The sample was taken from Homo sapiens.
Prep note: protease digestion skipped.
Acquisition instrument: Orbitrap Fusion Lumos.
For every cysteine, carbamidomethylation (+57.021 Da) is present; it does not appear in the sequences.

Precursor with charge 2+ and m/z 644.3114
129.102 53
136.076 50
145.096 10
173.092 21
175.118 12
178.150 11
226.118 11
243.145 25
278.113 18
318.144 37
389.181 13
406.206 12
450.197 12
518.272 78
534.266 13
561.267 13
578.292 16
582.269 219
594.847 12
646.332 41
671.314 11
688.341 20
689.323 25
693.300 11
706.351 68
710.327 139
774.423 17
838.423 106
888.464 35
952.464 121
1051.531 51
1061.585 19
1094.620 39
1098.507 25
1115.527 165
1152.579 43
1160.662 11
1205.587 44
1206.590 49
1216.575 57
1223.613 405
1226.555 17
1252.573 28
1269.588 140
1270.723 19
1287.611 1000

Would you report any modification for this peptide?
Yes, as follows: oxidation on M8.

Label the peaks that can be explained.
| m/z | ion |
|---|---|
| 136.076 | immonium Y |
| 145.096 | a2 |
| 173.092 | b2 |
| 175.118 | y1 |
| 318.144 | b3-H2O |
| 406.206 | YNK internal |
| 450.197 | b4 |
| 518.272 | y4-CH4SO |
| 534.266 | YNKQ internal |
| 561.267 | b5-NH3 |
| 578.292 | b5 |
| 582.269 | y4 |
| 646.332 | y5-CH4SO |
| 688.341 | b6-H2O |
| 689.323 | b6-NH3 |
| 693.300 | y5-NH3 |
| 706.351 | b6 |
| 710.327 | y5 |
| 774.423 | y6-CH4SO |
| 838.423 | y6 |
| 888.464 | y7-CH4SO |
| 952.464 | y7 |
| 1051.531 | y8-CH4SO |
| 1098.507 | y8-NH3 |
| 1115.527 | y8 |
| 1152.579 | y9-CH4SO |
| 1216.575 | y9 |
| 1287.611 | parent |

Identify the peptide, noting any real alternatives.
#1 ATYNKQPM[+15.9949]YR [0.99]

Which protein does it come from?
DNA (cytosine-5)-methyltransferase 3A (DNMT3A, Q9Y6K1), residues 357 to 366.

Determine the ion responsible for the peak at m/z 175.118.
What appears at m/z 175.118 is y1, namely the last residue (R), charge 1+.

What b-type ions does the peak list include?
b2, b4, b5 and b6.

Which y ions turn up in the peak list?
y1, y4, y5, y6, y7, y8 and y9.